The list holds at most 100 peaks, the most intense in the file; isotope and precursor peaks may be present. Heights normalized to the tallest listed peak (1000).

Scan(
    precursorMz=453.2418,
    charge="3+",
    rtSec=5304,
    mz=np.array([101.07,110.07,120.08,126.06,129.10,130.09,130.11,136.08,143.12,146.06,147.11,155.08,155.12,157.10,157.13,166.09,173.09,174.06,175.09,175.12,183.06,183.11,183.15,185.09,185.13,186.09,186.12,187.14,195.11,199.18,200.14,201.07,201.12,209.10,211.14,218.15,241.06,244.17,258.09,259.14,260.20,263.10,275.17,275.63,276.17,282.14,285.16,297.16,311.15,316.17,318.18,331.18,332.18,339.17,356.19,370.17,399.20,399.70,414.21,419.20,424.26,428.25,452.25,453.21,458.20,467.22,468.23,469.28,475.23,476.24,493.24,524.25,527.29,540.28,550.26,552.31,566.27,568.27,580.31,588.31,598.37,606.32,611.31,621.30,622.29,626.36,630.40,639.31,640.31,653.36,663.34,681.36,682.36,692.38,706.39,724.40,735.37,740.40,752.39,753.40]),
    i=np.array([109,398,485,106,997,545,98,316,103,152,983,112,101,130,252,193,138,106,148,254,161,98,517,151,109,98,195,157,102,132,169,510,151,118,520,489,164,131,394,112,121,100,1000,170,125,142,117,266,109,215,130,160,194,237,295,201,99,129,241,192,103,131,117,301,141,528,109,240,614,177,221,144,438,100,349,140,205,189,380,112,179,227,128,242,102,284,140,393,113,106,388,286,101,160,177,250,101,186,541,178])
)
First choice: IPPSGQTAIW(+31.99)GAK [90%]
Mods: dioxidation on W10
Molecular formula: C61H96N16O19
Calculated mass: 1356.7038 Da
Intensity explained: 45%
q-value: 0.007
Order not fixed by the main ion series: I1-P2, P3-Q6
Annotated peaks: 147.11 y1, 218.15 y2, 275.17 y3, 493.24 y4, 606.32 y5, 211.14 b2, 580.31 b6, 681.36 b7, 752.39 b8, 129.10 y1-H2O, 130.09 y1-NH3, 200.14 y2-H2O, 201.12 y2-NH3, 475.23 y4-H2O, 663.34 b7-H2O, 735.37 b8-NH3, 183.15 a2, 552.31 a6, 653.36 a7, 724.40 a8, 282.14 PPS internal, 339.17 PPSG internal, 370.17 PSGQ internal, 467.22 PPSGQ internal, 568.27 PPSGQT internal, 101.07 Q immonium, 130.11 y1-H2O 13C, 276.17 y3 13C, 468.23 PPSGQ internal 13C, 682.36 b7 13C, 753.40 b8 13C

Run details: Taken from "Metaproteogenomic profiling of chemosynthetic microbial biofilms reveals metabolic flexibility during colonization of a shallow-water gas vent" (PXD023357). Experimental condition: organism: microbial mat metagenome (Epsilon- and Gammaproteobacteria); material: filamentous microbial biofilm; setting: shallow-water marine gas vent, about 3 m depth; extract: total protein, Laemmli buffer and urea, in-gel trypsin digest; method: label-free nanoLC-MS/MS, C18, Q Exactive HF, data-dependent acquisition. The proteins were cleaved with trypsin.